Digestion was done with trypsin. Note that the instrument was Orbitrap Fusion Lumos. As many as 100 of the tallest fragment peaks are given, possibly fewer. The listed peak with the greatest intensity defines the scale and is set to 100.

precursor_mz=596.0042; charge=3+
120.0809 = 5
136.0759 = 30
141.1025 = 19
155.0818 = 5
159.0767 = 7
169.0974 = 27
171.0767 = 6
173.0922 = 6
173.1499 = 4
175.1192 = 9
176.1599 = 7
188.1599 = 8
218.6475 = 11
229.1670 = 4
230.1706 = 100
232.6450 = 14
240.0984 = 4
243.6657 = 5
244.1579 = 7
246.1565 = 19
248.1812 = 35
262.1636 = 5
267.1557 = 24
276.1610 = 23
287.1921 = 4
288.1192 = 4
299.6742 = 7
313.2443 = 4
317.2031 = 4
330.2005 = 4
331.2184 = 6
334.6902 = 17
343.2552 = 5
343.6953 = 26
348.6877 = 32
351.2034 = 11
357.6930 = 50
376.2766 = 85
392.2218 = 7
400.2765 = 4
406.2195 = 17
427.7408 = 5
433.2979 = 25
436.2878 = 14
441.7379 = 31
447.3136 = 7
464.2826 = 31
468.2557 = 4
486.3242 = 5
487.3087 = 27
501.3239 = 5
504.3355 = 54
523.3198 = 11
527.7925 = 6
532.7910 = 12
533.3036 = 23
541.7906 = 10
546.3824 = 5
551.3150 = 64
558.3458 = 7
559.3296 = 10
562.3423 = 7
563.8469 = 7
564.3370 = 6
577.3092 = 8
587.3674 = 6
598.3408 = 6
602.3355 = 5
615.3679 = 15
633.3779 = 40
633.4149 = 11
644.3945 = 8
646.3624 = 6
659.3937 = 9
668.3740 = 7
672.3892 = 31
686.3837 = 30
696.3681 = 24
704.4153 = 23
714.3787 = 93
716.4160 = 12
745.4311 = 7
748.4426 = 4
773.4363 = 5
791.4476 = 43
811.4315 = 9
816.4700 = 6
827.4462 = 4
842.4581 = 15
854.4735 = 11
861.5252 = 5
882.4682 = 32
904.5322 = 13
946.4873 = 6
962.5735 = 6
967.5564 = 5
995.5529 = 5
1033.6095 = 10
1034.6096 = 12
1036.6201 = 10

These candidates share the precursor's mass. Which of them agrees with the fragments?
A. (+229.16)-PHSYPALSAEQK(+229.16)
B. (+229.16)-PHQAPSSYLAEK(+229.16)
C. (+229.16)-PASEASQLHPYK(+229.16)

A = (+229.16)-PHSYPALSAEQK(+229.16). Matches among the b and y ions: 19 for A, 3 for B and 3 for C.

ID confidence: 99%
Fragment ions: Y immonium = 136.0759 | PA-CO internal = 141.1025 | SA internal = 159.0767 | PA internal = 169.0974 | cleaved tag = 230.1706 | b2^2+ = 232.6450 | y2-NH3^2+ = 244.1579 | b3-H2O^2+ = 267.1557 | b3^2+ = 276.1610 | SAE internal = 288.1192 | b4-H2O^2+ = 348.6877 | b4^2+ = 357.6930 | y1 = 376.2766 | b5^2+ = 406.2195 | a2 = 436.2878 | b6^2+ = 441.7379 | b2 = 464.2826 | y2-H2O = 486.3242 | y2-NH3 = 487.3087 | y2 = 504.3355 | a3 = 523.3198 | b8-H2O^2+ = 532.7910 | b3-H2O = 533.3036 | b8^2+ = 541.7906 | b3 = 551.3150 | b9^2+ = 577.3092 | y3-H2O = 615.3679 | y3 = 633.3779 | a4 = 686.3837 | b4-H2O = 696.3681 | y4 = 704.4153 | b4 = 714.3787 | y5-H2O = 773.4363 | y5 = 791.4476 | b5 = 811.4315 | a6 = 854.4735 | b6 = 882.4682 | y6 = 904.5322 | a7 = 967.5564 | b7 = 995.5529
Apparently also in the isolation window: (+229.16)-TLDSVAK(+229.16), charge 2, m/z 596.37; its peaks: y2 = 447.3136 | y3 = 546.3824 | b3 = 559.3296 | y4 = 633.4149 | b4 = 646.3624 | b5 = 745.4311 | y5 = 748.4426 | b6 = 816.4700 | y6 = 861.5252